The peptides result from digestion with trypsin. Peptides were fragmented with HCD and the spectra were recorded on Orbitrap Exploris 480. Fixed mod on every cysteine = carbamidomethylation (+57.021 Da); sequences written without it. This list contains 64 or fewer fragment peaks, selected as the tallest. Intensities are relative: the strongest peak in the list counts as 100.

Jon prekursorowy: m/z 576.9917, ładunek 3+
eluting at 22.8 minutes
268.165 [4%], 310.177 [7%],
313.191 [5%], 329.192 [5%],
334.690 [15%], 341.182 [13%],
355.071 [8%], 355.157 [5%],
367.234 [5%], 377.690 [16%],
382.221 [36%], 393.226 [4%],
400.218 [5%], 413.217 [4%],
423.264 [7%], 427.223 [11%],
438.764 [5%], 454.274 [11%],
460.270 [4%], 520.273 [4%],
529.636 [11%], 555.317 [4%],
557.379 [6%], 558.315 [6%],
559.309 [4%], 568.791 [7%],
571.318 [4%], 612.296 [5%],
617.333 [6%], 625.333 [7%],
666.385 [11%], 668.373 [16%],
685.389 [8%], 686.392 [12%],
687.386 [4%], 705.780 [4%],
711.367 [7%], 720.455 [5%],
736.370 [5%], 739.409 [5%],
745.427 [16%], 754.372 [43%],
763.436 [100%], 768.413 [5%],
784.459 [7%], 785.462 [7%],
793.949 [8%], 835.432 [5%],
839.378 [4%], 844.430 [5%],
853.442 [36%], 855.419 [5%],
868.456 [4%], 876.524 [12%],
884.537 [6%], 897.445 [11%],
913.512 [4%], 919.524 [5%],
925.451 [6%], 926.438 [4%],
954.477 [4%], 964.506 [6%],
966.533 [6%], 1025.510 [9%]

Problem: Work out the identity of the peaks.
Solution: 310.177 -> y_2, 341.182 -> PSGV internal, 377.690 -> b_8++, 382.221 -> y_7++, 400.218 -> b_4, 423.264 -> y_3, 427.223 -> b_9++, 438.764 -> y_8++, 529.636 -> y_15+++, 571.318 -> parent-NH3+++, 617.333 -> PSGVIY internal, 625.333 -> b_7, 666.385 -> y_6, 736.370 -> b_8-H2O, 745.427 -> y_7-H2O, 754.372 -> b_8, 763.436 -> y_7, 793.949 -> y_15++, 835.432 -> b_9-H2O, 853.442 -> b_9, 876.524 -> y_8, 966.533 -> b_10

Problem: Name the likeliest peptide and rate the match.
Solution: AAKEPGAEVLPSGVIYK (confidence 0.99)